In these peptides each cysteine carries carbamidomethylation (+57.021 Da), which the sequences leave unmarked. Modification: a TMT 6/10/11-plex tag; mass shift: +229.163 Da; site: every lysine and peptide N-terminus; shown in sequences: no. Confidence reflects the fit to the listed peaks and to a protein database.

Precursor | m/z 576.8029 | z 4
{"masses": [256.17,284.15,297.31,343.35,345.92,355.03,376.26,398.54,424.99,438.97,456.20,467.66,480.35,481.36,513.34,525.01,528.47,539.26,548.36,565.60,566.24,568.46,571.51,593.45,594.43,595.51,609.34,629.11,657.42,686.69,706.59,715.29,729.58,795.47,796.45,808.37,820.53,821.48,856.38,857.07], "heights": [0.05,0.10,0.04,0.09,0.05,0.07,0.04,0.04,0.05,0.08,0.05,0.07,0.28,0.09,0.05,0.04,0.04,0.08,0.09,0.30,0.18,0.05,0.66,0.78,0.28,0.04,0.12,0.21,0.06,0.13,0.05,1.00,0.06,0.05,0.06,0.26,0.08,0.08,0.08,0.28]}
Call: LHIPWGDNSNQQHGDK
Probability correct: 0.99
Competing matches: none
Molecular formula: C95[13C]8H156N28[15N]2O30
Theoretical neutral mass: 2303.1813 Da
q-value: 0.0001
Residues whose order the peaks leave open: N8-S9, N10-H13, G14-D15
Ion assignments: 376.26: y1, 548.36: y3, 528.47: y7^2, 629.11: y9^2, 686.69: y10^2, 715.29: y11^2, 808.37: y12^2, 856.38: y13^2, 609.34: y14^3, 343.35: b1, 480.35: b2, 593.45: b3, 297.31: b3^2, 345.92: b4^2, 438.97: b5^2, 525.01: b7^2, 795.47: y5-H2O, 796.45: y5-NH3, 565.60: a3 or y13-H2O^3, 571.51: y13^3 or y8^2, 481.36: b2 isotope, 594.43: b3 isotope

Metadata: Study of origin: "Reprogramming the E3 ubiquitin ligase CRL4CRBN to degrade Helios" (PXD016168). Biological source: Homo sapiens. Sample details: run type: fraction series; strain: Jurkat; material: cells; health: T-cell acute lymphoblastic leukemia cell line; time: 4 hours; tmt channels: vehicle (DMSO) x3, ALV1 1 µM, ALV2 1 µM; fraction: 21. For digestion, trypsin was used. Instrument and fragmentation method: Orbitrap Fusion Lumos, CID. Fragment masses are of low resolution, good to about 0.5 m/z.